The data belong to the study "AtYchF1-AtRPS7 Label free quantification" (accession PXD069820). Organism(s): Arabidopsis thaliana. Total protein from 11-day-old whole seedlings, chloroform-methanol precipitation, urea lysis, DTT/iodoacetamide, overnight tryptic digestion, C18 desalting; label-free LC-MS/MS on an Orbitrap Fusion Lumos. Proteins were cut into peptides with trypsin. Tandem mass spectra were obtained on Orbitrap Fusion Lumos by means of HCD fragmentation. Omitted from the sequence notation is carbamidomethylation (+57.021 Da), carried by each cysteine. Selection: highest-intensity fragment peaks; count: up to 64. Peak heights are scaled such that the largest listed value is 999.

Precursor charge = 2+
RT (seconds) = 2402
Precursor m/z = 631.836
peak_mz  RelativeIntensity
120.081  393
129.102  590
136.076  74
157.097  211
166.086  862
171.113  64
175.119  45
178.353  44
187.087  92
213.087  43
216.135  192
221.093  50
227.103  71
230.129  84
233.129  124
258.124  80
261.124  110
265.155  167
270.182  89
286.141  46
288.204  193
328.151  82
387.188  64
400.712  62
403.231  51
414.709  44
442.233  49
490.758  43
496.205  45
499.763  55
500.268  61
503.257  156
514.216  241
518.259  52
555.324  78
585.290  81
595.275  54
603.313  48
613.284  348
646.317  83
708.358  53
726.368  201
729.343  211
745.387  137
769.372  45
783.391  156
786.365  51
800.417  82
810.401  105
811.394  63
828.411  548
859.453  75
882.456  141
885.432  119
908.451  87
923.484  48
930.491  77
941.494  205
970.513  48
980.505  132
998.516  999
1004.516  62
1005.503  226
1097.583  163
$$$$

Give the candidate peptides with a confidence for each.
SKPETGEVIGVF (99%)

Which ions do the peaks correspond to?
120.08 = F immonium, 129.10 = internal-GV-CO, 157.10 = internal-GV, 166.09 = y1, 171.11 = internal-IG, 216.14 = b2, 227.10 = internal-PE, 265.16 = y2, 270.18 = internal-VIG, 286.14 = internal-GEV, 328.15 = internal-PET, 387.19 = internal-TGEV, 414.71 = b8++, 442.23 = b4, 490.76 = b10-H2O++, 499.76 = b10++, 500.27 = b10++ iso1, 514.22 = internal-PETGE, 613.28 = internal-PETGEV, 729.34 = b7, 800.42 = a8, 810.40 = b8-H2O, 828.41 = b8, 923.48 = b9-H2O, 941.49 = b9, 980.51 = b10-H2O, 998.52 = b10, 1097.58 = b11

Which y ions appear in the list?
y1 and y2.